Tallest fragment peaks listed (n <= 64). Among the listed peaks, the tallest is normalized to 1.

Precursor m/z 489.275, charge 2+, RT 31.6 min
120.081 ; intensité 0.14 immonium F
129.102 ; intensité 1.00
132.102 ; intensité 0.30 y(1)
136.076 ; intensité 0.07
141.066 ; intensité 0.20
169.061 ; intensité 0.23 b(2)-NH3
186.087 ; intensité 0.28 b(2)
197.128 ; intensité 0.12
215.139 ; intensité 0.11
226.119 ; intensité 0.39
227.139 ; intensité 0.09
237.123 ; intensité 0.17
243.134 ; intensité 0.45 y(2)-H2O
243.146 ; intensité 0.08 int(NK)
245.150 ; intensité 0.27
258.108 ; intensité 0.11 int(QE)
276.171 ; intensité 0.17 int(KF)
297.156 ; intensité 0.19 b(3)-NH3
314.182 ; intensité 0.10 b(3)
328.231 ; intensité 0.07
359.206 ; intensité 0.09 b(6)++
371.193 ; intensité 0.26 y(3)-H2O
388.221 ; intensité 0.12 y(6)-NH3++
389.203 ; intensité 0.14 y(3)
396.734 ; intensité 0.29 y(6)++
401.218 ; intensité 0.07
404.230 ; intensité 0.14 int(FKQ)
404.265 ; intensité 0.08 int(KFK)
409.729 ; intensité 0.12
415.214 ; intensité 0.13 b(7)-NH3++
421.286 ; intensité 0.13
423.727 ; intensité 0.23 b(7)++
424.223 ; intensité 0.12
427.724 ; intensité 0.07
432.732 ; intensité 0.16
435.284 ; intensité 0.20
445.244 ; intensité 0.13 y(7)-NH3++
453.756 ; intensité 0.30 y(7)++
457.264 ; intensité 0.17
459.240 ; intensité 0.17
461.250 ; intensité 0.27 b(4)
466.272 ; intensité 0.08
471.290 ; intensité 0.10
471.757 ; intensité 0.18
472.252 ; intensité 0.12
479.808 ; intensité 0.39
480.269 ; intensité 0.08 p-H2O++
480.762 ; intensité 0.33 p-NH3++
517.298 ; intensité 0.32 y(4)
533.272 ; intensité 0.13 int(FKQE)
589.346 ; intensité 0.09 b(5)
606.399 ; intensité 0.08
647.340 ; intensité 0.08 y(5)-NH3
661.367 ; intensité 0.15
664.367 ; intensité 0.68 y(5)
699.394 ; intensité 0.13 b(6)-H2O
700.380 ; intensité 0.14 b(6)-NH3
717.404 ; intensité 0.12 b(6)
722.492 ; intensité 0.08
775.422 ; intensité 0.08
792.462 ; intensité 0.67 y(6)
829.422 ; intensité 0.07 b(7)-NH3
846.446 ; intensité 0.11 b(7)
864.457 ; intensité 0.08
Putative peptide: ANKFKQEL
Estimated probability: 99%
Could also be: n/a
PTMs: none | Chemical formula: C44H72N12O13 | Explained intensity: 59% | Bond coverage: 7 of 7

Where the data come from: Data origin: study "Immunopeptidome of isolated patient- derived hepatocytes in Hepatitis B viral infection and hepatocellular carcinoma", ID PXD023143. Derived from Homo sapiens. Which protease was used? None; the peptides were measured undigested. Data were collected with HCD fragmentation on Orbitrap Fusion Lumos.